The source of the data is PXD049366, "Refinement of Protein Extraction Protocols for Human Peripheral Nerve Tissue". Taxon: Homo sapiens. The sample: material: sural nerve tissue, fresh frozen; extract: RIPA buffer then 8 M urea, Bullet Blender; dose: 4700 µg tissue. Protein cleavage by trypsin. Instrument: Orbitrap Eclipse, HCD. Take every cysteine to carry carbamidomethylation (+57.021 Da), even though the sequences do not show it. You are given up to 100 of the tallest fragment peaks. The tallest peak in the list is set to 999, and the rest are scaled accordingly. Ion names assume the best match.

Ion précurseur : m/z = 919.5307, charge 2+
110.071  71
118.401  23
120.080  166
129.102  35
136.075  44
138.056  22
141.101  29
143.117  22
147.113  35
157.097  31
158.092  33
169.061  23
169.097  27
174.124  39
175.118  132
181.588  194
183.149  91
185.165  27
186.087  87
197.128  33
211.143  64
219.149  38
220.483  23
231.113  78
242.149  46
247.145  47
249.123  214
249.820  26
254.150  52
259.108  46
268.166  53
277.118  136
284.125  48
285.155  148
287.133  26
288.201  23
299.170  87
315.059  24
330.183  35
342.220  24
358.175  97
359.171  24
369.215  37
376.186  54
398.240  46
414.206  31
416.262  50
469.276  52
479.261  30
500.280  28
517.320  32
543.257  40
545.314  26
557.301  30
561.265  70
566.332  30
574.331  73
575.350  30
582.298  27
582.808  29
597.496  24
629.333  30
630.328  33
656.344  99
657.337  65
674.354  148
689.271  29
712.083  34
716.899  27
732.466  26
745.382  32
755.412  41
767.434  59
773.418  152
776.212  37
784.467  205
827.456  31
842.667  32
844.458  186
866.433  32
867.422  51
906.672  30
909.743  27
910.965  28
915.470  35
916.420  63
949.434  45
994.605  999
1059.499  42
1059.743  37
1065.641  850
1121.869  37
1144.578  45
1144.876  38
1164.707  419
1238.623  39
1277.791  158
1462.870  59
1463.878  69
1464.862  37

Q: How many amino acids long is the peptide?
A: Residue count: 18.

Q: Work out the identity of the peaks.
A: 175.12 -> y1; 288.20 -> y2; 416.26 -> y4; 574.33 -> y6; 784.47 -> y8; 994.61 -> y10; 1065.64 -> y11; 1164.71 -> y12; 1277.79 -> y13; 1462.87 -> y15; 277.12 -> b2; 376.19 -> b3; 561.27 -> b5; 674.35 -> b6; 773.42 -> b7; 844.46 -> b8; 158.09 -> y1-NH3; 500.28 -> y5-NH3; 557.30 -> y6-NH3; 767.43 -> y8-NH3; 259.11 -> b2-H2O; 358.18 -> b3-H2O; 543.26 -> b5-H2O; 656.34 -> b6-H2O; 755.41 -> b7-H2O; 249.12 -> a2; 129.10 -> internal VG-CO; 141.10 -> internal AP-CO; 157.10 -> internal VG; 169.10 -> internal AP; 183.15 -> internal PL-CO; 186.09 -> internal GQ; 211.14 -> internal PL; 219.15 -> internal FV-CO; 242.15 -> internal QL; 247.15 -> internal FV; 268.17 -> internal VAP; 285.16 -> internal VGQ; 287.13 -> internal GTGA; 299.17 -> internal GQL; 369.22 -> internal PLGT; 398.24 -> internal VGQL; 120.08 -> immonium F; 1463.88 -> y15 isotope

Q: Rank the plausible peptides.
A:
1. EFVGQLVAPLPLGTGALR: 0.99

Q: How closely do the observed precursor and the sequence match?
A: A theoretical m/z of 919.5304 puts the error at +0.4 ppm.